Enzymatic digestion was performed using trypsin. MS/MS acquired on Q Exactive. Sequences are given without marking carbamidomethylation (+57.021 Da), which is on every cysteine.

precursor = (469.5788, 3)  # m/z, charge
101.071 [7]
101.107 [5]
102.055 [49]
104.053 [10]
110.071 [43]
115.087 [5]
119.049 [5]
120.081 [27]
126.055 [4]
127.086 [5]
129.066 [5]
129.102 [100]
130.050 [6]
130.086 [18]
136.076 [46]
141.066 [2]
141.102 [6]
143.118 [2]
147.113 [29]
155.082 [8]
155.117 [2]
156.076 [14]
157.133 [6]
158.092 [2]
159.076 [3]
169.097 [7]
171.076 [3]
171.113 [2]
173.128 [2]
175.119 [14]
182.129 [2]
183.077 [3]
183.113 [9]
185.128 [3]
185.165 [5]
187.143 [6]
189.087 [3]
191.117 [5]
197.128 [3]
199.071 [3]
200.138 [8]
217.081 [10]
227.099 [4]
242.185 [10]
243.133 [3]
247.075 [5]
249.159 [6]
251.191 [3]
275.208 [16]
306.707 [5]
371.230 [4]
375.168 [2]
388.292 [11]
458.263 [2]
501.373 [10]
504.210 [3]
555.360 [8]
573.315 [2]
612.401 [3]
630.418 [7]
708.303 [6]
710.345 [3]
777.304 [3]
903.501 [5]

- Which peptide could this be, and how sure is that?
  #1 KMDEGSEELLKK: 99%

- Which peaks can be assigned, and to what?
  y1-H2O: 129.102
Imm-E: 102.055
y1: 147.113
y1-NH3: 130.086
y2: 275.208
y3: 388.292
y4: 501.373
Imm-M: 104.053
y5: 630.418
a1: 101.107
y5-H2O^2: 306.707
y8: 903.501
y6-H2O^2: 371.230
y4^2: 251.191
b7: 777.304
y5-H2O: 612.401
b4: 504.210
b3: 375.168

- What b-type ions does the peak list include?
  b3, b4 and b7.

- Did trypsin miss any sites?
  Total missed: 2 (after K1 and K11).

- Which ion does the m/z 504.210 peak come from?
  That's b4 at m/z 504.210, in other words the first 4 residues (KMDE), charge 1+.